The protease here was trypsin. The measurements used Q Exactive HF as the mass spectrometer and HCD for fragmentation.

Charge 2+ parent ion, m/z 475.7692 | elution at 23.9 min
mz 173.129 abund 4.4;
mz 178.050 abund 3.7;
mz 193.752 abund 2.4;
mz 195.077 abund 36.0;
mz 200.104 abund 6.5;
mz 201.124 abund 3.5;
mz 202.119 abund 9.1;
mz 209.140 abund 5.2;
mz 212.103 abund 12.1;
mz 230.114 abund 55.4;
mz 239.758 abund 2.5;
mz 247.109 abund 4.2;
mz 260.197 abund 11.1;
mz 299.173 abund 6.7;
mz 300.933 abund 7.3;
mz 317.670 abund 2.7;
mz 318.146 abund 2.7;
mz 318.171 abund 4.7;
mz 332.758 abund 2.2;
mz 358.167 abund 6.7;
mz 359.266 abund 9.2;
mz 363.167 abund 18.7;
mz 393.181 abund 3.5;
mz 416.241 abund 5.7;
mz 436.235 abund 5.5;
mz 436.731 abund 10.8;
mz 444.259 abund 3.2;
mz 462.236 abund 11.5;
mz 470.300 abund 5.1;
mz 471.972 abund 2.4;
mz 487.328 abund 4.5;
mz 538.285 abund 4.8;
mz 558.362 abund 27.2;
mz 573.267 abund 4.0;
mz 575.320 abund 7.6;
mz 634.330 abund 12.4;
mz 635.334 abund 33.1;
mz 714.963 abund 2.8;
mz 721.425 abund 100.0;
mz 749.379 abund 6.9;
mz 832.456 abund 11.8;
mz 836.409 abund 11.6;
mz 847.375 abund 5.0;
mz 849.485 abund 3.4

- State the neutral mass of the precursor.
  Mass (neutral) 949.524 Da, computed as (m/z − 1.00728) × 2.

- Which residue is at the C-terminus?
  Residue: lysine (K).

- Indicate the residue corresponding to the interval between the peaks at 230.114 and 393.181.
  For a gap of 163.067, the match is tyrosine (Y), with residue mass 163.063.

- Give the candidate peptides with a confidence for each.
  TQYAQVLK
Match confidence: 99%

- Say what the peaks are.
  int AQ at 200.104; a2 at 202.119; b2-H2O at 212.103; b2 at 230.114; y2 at 260.197; int AQV at 299.173; y3 at 359.266; int QYA at 363.167; b3 at 393.181; int YAQV at 462.236; y4-NH3 at 470.300; y4 at 487.328; y5 at 558.362; y6 at 721.425; y7-NH3 at 832.456; y7 at 849.485